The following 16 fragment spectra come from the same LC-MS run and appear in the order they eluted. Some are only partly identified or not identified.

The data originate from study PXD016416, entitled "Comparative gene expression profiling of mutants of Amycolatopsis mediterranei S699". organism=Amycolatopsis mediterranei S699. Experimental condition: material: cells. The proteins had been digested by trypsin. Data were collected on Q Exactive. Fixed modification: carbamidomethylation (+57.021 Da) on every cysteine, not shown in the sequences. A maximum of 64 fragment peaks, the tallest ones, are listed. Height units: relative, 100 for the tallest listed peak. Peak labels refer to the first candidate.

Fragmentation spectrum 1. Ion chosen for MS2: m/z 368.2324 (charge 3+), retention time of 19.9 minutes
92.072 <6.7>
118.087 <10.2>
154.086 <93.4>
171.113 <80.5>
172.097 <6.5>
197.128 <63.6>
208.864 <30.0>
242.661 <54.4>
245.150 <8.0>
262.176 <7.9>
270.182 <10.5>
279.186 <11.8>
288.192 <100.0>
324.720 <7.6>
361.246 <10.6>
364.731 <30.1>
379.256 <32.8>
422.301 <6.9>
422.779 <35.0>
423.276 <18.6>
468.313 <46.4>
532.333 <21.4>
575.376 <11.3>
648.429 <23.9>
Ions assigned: no assignments
Shortlist: none found

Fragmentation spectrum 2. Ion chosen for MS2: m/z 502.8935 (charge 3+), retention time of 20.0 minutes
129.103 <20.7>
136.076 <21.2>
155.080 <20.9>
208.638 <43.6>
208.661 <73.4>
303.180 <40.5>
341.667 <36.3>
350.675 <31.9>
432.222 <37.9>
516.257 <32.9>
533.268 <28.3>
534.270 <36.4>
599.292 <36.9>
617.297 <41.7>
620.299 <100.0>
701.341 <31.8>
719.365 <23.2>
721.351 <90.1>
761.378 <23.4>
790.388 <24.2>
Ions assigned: no assignments
Shortlist: none found

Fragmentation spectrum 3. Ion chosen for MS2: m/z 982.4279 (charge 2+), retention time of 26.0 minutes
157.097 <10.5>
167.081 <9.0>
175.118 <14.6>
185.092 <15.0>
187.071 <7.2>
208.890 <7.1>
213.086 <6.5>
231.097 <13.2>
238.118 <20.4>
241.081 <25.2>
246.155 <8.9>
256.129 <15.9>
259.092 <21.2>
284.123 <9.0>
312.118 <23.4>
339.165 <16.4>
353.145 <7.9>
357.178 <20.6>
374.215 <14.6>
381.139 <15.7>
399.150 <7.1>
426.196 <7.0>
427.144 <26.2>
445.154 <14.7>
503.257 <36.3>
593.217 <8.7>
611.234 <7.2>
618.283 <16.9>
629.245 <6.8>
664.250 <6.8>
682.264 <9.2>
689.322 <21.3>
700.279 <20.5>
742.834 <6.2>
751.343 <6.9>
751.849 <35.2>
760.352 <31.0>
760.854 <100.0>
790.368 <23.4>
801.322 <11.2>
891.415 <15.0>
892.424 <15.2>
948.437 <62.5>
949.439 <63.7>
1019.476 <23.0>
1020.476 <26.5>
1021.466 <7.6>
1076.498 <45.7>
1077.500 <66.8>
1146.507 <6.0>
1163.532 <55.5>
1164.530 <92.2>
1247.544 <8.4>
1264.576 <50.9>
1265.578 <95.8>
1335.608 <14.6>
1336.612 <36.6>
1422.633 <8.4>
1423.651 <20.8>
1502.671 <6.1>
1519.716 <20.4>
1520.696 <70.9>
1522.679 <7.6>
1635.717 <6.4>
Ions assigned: no assignments
Shortlist: no reliable match

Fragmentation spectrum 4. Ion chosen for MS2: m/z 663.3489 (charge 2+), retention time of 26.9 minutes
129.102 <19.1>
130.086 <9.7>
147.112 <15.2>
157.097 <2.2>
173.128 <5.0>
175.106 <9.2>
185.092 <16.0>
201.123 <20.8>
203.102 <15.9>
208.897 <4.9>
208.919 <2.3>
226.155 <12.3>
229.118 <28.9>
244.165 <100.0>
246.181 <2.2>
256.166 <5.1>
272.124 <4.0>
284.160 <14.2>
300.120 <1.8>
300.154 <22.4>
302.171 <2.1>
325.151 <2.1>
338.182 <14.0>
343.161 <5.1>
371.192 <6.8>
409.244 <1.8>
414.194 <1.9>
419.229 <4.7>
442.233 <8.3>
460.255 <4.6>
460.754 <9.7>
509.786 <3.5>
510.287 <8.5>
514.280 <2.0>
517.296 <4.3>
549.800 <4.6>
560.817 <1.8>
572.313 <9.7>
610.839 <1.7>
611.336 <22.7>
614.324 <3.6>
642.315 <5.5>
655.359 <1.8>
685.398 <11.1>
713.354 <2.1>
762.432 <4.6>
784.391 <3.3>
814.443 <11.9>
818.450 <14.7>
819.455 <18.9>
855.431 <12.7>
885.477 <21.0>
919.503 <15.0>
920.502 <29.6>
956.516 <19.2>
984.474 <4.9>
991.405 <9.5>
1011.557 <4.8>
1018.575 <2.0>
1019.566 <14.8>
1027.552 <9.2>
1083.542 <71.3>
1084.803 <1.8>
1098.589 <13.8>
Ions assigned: no assignments
Shortlist: unidentified
A peptide near this m/z would explain some peaks: VEAAAAEIGRDPK, 2+, precursor 663.85. Ions: 147.112 y1, 229.118 b2, 244.165 y2, 300.154 b3, 371.192 b4, 442.233 b5, 572.313 y5, 685.398 y6, 814.443 y7, 885.477 y8, 956.516 y9, 1027.552 y10, 1083.542 b11, 1098.589 y11

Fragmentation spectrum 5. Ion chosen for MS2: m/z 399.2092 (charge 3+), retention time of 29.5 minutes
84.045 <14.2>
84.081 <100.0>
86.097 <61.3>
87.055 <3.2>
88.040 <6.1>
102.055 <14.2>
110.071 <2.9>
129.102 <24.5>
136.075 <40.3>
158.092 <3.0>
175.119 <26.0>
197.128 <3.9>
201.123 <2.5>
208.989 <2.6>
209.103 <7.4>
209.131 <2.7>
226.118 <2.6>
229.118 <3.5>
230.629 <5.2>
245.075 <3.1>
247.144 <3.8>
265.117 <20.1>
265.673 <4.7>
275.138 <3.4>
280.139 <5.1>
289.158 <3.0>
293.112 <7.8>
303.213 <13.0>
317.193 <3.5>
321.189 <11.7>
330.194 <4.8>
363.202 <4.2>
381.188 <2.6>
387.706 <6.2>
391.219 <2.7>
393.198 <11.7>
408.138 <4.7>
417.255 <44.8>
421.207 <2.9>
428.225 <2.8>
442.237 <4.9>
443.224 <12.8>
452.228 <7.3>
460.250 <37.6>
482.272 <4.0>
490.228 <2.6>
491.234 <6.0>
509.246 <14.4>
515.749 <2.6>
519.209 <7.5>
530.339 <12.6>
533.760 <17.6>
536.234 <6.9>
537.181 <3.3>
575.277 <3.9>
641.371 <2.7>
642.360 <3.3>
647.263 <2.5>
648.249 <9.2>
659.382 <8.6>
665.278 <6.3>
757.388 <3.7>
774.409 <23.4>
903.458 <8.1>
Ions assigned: no assignments
Shortlist: unidentified
A peptide near this m/z would explain some peaks: AHATQIDPTSR, 3+, precursor 399.54. Ions: 175.119 y1, 209.103 b2, 280.139 b3, 381.188 b4, 460.250 y4, 509.246 b5, 575.277 y5

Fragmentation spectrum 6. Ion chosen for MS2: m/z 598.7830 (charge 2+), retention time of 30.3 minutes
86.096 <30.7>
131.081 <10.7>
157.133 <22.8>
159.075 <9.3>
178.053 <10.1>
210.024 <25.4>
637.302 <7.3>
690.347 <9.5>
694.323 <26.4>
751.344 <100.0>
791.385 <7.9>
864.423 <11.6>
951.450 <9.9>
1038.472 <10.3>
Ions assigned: 1038.472 y10, 159.075 b2, 131.081 a2
Shortlist:
  TGTYTSAGADPR | 30%
  something else | 70%

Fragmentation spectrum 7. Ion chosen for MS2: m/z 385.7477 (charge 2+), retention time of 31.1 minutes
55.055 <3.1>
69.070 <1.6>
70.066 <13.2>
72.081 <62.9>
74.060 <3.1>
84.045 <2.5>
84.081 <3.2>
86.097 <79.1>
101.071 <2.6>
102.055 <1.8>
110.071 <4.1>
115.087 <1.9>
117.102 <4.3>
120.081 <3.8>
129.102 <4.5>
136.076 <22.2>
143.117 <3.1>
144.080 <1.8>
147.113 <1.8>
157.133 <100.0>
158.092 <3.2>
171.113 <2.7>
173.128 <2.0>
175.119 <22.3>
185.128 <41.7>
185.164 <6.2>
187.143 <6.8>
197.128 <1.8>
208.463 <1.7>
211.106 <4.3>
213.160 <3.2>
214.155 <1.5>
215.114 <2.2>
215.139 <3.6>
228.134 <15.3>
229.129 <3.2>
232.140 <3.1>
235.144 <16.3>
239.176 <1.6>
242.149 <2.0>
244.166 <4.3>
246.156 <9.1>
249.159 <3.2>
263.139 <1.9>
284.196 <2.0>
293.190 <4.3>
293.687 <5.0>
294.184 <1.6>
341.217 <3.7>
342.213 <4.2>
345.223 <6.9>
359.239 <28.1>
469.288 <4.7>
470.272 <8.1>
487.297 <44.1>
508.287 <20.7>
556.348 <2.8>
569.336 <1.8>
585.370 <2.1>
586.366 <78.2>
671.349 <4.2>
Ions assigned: 175.119 y1, 246.156 y2, 359.239 y3, 487.297 y4, 586.366 y5, 293.687 y5(2+), 185.128 b2, 284.196 b3, 158.092 y1-NH3, 229.129 y2-NH3, 342.213 y3-NH3, 469.288 y4-H2O, 470.272 y4-NH3, 569.336 y5-NH3, 157.133 a2, 185.164 int(IV-CO), 213.160 int(IV), 214.155 int(QI-CO), 228.134 int(VQ), 242.149 int(QI), 341.217 int(IVQ), 72.081 Imm-V, 84.045 Imm-Q-NH3, 86.097 Imm-L/I, 101.071 Imm-Q
Shortlist:
  AIVQIAR | 70%
  ALVQLAR | 5%
  something else | 25%
Leucine and isoleucine cannot be told apart here.

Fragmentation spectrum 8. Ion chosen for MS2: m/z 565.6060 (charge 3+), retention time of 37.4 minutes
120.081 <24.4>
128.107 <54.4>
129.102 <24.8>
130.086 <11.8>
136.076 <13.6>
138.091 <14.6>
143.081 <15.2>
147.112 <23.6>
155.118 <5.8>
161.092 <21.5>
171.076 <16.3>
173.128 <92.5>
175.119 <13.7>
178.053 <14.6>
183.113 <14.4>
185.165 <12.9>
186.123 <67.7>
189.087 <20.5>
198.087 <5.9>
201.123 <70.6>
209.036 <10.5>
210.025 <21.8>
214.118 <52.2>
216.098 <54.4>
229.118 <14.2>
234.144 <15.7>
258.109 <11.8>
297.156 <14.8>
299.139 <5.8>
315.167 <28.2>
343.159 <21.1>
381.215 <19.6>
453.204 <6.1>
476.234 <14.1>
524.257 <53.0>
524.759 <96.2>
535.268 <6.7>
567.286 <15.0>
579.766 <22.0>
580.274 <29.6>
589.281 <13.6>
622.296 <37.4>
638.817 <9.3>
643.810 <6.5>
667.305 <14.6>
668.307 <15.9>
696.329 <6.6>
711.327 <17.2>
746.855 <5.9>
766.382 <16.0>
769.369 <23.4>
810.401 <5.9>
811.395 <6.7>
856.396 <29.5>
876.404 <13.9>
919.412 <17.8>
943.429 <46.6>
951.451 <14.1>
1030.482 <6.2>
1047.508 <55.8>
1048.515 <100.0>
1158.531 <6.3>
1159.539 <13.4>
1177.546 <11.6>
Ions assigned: no assignments
Shortlist: no peptide assigned
A peptide near this m/z would explain some peaks: STSSFSCLSR, 2+, precursor 566.26. Ions: 175.119 y1, 189.087 b2, 535.268 y4, 622.296 y5, 769.369 y6, 856.396 y7, 943.429 y8

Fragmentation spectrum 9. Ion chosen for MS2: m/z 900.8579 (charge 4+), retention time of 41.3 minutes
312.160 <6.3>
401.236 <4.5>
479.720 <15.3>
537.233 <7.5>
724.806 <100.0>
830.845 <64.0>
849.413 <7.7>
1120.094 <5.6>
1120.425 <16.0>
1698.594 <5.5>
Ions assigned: 479.720 y7(2+), 537.233 y8(2+), 724.806 y11(2+), 830.845 y13(2+), 1120.094 y29(3+), 1120.425 y29(3+) 13C
Shortlist:
  ELSSNSSGSHYEESDSEDPDPYDDGYDEYRR | 60%
  something else | 40%

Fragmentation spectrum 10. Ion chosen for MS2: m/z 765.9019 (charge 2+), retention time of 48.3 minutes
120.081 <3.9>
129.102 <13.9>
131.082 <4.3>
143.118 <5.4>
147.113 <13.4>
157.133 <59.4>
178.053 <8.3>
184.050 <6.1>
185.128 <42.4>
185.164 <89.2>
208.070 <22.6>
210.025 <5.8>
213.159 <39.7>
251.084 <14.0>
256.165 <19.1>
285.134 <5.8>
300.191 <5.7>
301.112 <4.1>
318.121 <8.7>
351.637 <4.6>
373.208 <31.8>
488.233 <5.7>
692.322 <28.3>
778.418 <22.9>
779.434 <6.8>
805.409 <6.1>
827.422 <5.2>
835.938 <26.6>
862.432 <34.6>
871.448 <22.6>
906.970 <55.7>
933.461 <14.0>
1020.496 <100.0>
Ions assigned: no assignments
Shortlist: unknown

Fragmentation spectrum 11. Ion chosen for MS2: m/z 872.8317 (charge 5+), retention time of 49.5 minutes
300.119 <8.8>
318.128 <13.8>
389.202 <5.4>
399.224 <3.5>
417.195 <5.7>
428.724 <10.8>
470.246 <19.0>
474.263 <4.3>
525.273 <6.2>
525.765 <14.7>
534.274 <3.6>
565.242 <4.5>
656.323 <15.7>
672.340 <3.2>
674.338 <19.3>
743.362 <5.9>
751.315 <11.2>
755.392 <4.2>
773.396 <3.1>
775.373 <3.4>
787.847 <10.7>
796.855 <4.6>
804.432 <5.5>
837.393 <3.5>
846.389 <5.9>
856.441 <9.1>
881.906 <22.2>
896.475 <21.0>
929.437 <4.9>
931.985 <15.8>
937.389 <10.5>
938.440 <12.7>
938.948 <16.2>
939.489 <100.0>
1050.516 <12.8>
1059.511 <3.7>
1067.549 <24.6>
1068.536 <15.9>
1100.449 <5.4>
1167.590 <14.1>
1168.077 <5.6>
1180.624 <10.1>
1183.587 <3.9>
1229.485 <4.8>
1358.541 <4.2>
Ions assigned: no assignments
Shortlist: none found

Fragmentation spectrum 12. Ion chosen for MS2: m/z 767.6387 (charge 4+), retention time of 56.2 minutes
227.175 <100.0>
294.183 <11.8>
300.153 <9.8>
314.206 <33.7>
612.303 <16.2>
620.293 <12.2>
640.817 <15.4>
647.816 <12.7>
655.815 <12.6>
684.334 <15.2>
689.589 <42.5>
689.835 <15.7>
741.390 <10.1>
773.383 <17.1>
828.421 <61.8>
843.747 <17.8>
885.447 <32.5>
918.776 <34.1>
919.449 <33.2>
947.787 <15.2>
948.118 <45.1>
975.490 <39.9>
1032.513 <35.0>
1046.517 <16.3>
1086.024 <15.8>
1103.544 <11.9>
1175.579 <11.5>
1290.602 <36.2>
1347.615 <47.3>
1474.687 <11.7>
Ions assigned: no assignments
Shortlist: no reliable match

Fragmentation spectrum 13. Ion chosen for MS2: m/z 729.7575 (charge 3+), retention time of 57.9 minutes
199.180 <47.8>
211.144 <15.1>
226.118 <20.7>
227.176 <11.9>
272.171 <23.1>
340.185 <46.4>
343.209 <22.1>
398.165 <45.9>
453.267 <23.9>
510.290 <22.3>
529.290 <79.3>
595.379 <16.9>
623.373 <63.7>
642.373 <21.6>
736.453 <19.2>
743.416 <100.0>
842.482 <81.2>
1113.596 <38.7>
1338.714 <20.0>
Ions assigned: no assignments
Shortlist: not identified

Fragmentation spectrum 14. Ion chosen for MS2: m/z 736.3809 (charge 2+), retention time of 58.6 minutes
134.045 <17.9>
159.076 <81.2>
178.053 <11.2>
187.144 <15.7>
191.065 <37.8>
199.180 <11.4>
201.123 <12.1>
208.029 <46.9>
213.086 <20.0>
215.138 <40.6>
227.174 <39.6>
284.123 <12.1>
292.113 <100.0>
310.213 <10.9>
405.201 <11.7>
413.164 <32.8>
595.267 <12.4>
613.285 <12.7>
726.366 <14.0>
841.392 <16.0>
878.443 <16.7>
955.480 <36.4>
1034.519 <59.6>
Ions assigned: no assignments
Shortlist: no peptide assigned

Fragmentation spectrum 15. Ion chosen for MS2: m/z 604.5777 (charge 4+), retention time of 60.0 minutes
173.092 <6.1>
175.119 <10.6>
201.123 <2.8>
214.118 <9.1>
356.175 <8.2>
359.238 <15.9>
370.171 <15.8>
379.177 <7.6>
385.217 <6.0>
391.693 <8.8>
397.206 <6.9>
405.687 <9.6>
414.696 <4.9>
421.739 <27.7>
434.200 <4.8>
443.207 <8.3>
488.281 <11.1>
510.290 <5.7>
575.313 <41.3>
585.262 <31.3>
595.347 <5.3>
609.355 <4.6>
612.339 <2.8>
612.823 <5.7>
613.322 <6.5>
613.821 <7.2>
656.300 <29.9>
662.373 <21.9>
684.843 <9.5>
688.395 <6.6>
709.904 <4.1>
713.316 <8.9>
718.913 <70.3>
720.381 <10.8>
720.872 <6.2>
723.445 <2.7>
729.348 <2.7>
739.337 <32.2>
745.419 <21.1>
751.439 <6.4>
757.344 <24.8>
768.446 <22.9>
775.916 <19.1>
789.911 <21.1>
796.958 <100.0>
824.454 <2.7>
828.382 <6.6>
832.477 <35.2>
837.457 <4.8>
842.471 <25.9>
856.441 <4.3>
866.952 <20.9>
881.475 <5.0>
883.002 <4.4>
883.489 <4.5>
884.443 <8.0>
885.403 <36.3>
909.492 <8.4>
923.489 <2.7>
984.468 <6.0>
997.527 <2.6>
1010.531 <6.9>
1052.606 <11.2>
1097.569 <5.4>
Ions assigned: no assignments
Shortlist: not identified

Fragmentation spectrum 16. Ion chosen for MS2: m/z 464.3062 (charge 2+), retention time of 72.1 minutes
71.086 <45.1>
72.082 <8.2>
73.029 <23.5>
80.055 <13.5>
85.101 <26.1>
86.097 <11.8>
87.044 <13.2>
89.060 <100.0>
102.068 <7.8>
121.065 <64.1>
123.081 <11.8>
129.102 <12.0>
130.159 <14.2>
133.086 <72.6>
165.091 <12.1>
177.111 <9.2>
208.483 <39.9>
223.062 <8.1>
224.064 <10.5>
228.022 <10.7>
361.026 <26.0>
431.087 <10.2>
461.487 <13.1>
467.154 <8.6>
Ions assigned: no assignments
Shortlist: no peptide assigned